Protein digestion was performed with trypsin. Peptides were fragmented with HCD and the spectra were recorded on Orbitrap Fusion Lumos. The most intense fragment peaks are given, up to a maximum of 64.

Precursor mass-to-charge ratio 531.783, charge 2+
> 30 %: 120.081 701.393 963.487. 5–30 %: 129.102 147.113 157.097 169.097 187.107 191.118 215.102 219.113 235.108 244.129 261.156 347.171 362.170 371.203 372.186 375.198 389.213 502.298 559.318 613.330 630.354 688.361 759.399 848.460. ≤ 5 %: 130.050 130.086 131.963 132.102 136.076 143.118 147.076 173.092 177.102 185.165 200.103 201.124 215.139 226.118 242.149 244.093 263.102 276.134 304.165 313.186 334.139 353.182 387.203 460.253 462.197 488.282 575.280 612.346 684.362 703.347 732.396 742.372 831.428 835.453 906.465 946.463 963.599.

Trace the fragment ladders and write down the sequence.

The precursor's neutral mass is 1061.551 Da, given m/z 531.783 and charge 2+.

y-ion series, C-terminus onward, starting at 19.018 (water plus a proton):
y1 147.113: +128.095 = K
y2 261.156: +114.043 = N
y4 488.282: +227.126 = a mass that would fit A + R, or L/I + N, or Q + V
y5 559.318: +71.036 = A
y7 759.399: +200.081 = a mass that would fit A + E
y8 906.465: +147.066 = F
y9 963.487: +57.022 = G
Step from the last y ion to MH+: 99.07 = V

Reading the b ions from the N-terminus, with a proton (1.007) as the start:
b(n) 157.097: +156.090 = a mass that would fit R, or G + V
b(n) 304.165: +147.068 = F
b(n) 375.198: +71.033 = A
b(n) 575.280: +200.082 = a mass that would fit A + E
b(n) 688.361: +113.081 = L/I
From the last b ion to the whole peptide (MH+ - H2O): 356.19 = a gap that this step does not resolve

Given the precursor mass, the b ion at 375.198 and the y ion at 559.318 break bonds that are 129.05 apart: E
Given the precursor mass, the b ion at 688.361 and the y ion at 261.156 break bonds that are 114.05 apart: N

The peptide comes out as VGFAEALNNK, calculated mass 1061.551 Da. Caveat: nothing in these steps tells L from I.

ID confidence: firm
Identified fragments: 120.081 imm(F) | 129.102 a2 | 130.086 y1-NH3 | 147.113 y1 | 157.097 b2 | 191.118 internal FA-CO | 219.113 internal FA | 244.129 y2-NH3 | 261.156 y2 | 276.134 internal GFA | 304.165 b3 | 375.198 b4 | 488.282 y4 | 559.318 y5 | 575.280 b6 | 688.361 b7 | 742.372 y7-NH3 | 759.399 y7 | 906.465 y8 | 946.463 y9-NH3 | 963.487 y9